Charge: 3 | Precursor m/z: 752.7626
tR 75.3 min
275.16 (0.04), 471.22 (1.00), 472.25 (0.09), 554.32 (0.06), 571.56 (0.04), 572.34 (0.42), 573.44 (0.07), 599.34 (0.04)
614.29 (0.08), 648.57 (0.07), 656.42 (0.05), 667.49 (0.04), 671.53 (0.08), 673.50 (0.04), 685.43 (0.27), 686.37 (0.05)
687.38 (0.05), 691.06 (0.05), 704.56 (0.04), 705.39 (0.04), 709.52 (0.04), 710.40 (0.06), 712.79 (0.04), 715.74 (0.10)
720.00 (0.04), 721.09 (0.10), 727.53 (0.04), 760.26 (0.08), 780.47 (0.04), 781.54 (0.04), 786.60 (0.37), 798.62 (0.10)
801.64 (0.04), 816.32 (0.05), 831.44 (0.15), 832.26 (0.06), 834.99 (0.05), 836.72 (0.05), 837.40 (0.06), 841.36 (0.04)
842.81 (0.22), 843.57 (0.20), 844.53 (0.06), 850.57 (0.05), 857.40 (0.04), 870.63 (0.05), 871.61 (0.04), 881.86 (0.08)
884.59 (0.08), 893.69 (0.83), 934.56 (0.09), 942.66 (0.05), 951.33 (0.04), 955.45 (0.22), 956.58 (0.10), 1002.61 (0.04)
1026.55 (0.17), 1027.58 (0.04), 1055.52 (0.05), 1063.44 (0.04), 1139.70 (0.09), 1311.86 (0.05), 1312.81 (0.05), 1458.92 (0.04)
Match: LLQQMIDIAIDGFLLTPVQK, probability 0.85; LLQQMIDIALDGFLLTPVQK, probability 0.15
Modified residues: none | Molecular formula: C104H174N24O29S | Explained intensity: 70% | Bond coverage: 12 of 19 | Observed mass: 2255.266 Da | Order not shown by the fragments: L1-M5, D7-I8, P17-V18, Q19-K20
Annotation (first sequence): 275.16: y2+; 471.22: y4+; 472.25: y4+ isotope; 554.32: y5-H2O+; 572.34: y5+; 573.44: y5+ isotope; 614.29: b5+; 656.42: b12++; 667.49: y6-H2O+; 685.43: y6+; 686.37: y6+ isotope; 710.40: b6-NH3+; 721.09: b13-H2O++; 727.53: b6+; 780.47: y7-H2O+; 786.60: b14++; 798.62: y7+; 842.81: b15++; 884.59: b16-H2O++; 893.69: b16++; 955.45: b8+; 956.58: b8+ isotope; 1002.61: y9+; 1026.55: b9+; 1027.58: b9+ isotope; 1139.70: b10+; 1311.86: b12+; 1312.81: b12+ isotope; 1458.92: b13+

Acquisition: Species in the dataset: Mus musculus and Rattus norvegicus. Recorded for this sample: material: brain membrane fraction; treatment: control IgG affinity purification; method: Orbitrap Elite, CID top10. For digestion, trypsin was used. The technique used to fragment the peptides was CID. MS2 resolution: low (0.5 m/z tolerance).